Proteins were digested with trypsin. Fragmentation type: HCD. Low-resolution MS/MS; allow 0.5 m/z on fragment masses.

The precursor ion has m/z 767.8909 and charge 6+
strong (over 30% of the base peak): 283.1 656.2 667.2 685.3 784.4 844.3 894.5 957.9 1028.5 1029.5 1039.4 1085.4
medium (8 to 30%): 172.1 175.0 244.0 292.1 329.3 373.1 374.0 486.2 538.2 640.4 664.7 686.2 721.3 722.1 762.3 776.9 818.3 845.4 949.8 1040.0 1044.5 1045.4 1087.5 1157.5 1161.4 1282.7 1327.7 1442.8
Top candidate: LHTDAFVPGQPFELQFLVLENEYQVFVNNK(+57.02)PIC(+57.02)QFAHR
Estimated probability: 35%
Runners-up: something else (65%)
Assigned peaks: 175.0 y1 | 538.2 b5 | 640.4 y5-H2O | 656.2 b12^2+ | 685.3 b6 | 686.2 b6 isotope | 721.3 y11^2+ | 776.9 b14^2+ | 784.4 b7 | 818.3 y6 | 844.3 y13^2+ | 957.9 y15^2+ | 1028.5 y8 | 1029.5 y8 isotope | 1039.4 y16^2+ | 1161.4 y18^2+ | 1327.7 y10